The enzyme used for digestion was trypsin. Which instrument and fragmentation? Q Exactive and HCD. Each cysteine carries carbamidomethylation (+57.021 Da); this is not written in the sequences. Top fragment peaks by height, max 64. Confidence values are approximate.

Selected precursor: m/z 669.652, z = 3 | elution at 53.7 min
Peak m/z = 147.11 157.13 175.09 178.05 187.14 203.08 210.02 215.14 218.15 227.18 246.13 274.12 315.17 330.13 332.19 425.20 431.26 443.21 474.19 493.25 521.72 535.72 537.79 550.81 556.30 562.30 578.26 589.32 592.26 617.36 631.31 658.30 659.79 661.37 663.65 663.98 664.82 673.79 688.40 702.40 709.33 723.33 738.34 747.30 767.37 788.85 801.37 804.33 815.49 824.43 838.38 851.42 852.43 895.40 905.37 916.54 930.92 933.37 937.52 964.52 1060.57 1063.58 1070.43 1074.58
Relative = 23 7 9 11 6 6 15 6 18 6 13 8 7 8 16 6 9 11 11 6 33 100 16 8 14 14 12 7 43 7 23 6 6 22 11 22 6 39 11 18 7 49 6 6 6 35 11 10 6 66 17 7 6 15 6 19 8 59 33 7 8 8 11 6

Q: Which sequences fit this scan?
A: DRSDCLGEHLYVMVNAK 0.99

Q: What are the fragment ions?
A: {"y1": 147.11, "y2": 218.15, "y3": 332.19, "y4": 431.26, "y5": 562.30, "y6": 661.37, "y7": 824.43, "y8": 937.52, "y9": 1074.58, "y9 2+": 537.79, "y16 3+": 631.31, "b4": 474.19, "b7": 804.33, "b8": 933.37, "b9": 1070.43, "b9 2+": 535.72, "b10 2+": 592.26, "b11 2+": 673.79, "b12 2+": 723.33, "b13 2+": 788.85, "b14 2+": 838.38, "b15 2+": 895.40, "b16 2+": 930.92, "y3-NH3": 315.17, "p-H2O 3+": 663.65, "p-NH3 3+": 663.98, "int. CL-CO": 246.13, "int. CL": 274.12, "int. YVMV": 493.25}